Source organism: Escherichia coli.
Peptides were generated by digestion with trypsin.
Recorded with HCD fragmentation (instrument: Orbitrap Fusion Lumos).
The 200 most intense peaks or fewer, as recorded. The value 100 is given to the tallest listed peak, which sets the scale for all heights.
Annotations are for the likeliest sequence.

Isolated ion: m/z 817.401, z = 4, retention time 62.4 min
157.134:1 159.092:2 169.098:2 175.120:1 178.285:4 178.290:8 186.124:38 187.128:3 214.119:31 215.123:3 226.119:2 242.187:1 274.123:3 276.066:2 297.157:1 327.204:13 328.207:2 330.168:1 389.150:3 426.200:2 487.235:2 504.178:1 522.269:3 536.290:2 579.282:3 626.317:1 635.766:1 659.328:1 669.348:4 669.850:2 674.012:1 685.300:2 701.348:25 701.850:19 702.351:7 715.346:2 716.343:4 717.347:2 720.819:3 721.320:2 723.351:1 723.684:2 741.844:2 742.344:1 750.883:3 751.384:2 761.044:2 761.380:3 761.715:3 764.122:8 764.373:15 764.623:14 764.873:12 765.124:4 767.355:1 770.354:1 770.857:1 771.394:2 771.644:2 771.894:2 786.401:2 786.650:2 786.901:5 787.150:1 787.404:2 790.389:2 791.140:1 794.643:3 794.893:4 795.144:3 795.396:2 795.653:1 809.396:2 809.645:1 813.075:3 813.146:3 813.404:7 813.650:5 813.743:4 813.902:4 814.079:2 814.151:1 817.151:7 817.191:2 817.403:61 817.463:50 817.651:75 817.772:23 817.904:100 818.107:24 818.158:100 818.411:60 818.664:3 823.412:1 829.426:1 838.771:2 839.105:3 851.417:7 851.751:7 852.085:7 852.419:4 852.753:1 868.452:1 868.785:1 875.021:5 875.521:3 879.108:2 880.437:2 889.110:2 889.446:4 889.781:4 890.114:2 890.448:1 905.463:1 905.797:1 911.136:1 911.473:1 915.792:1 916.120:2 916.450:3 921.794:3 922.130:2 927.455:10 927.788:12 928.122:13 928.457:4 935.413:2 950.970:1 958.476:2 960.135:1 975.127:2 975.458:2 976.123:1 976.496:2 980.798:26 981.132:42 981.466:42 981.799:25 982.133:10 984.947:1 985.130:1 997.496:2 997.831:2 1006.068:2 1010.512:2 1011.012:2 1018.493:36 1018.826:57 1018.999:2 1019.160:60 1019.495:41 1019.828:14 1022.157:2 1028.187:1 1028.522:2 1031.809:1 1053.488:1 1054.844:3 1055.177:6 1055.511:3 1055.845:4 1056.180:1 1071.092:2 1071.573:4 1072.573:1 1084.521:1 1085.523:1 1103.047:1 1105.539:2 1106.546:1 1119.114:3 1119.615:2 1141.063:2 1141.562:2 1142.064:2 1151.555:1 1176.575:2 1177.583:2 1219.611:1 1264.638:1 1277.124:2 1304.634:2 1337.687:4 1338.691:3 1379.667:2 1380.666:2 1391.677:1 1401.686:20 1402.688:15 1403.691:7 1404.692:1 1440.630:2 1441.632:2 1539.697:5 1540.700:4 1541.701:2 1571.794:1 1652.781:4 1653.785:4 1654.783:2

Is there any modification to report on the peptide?
Yes; carbamidomethylation on C4 and oxidation on M28.

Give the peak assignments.
a2 at 186.124, a2+i at 187.128, b2 at 214.119, b2+i at 215.123, internal PGA at 226.119, internal IC[+57.0215] at 274.123, internal C[+57.0215]D at 276.066, internal PGAA at 297.157, b3 at 327.204, b3+i at 328.207, internal IC[+57.0215]D at 389.150, internal PGAAE at 426.200, b4 at 487.235, internal C[+57.0215]DID at 504.178, y5 at 579.282, y13-CH4SO^2 at 669.348, y13-CH4SO^2+i at 669.850, y13^2 at 701.348, y13^2+i at 701.850, y13^2+2i at 702.351, b6 at 715.346, y6 at 716.343, y6+i at 717.347, y20^3 at 723.351, y20^3+i at 723.684, b13^2 at 741.844, b13^2+i at 742.344, y14^2 at 750.883, y14^2+i at 751.384, y21^3 at 761.044, y21^3+i at 761.380, y21^3+2i at 761.715, y28^4 at 764.122, y28^4+i at 764.373, y28^4+2i at 764.623, y28^4+3i at 764.873, y15^2 at 786.401, y23^3 at 813.075, parent-NH3^4 at 813.146, parent-NH3^4+i at 813.404, parent-NH3^4+2i at 813.650, parent-NH3^4+3i at 813.902, parent^4 at 817.403, parent^4+i at 817.651, parent^4+2i at 817.904, parent^4+3i at 818.158, y7 at 829.426, y24^3 at 851.417, y24^3+i at 851.751, y24^3+2i at 852.085, y24^3+3i at 852.419, y25^3 at 889.110, y25^3+i at 889.446, y25^3+2i at 889.781, y25^3+3i at 890.114, y26^3 at 927.455, y26^3+i at 927.788, y26^3+2i at 928.122, y26^3+3i at 928.457, y8-H2O at 958.476, y8 at 976.496, y27^3 at 980.798, y27^3+i at 981.132, y27^3+2i at 981.466, y27^3+3i at 981.799, y28^3 at 1018.493, y28^3+i at 1018.826, y28^3+2i at 1019.160, y28^3+3i at 1019.495, y20^2 at 1084.521, y9 at 1105.539, y9+i at 1106.546, y21^2 at 1141.063, y21^2+i at 1141.562, y21^2+2i at 1142.064, y10 at 1176.575, y10+i at 1177.583, y12 at 1304.634, y13-CH4SO at 1337.687, y13-CH4SO+i at 1338.691, y13 at 1401.686, y13+i at 1402.688, y13+2i at 1403.691, y13+3i at 1404.692, y15 at 1571.794

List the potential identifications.
NVIC[+57.0215]DIDGVLMHDNVAVPGAAEFLHGIM[+15.9949]DK - high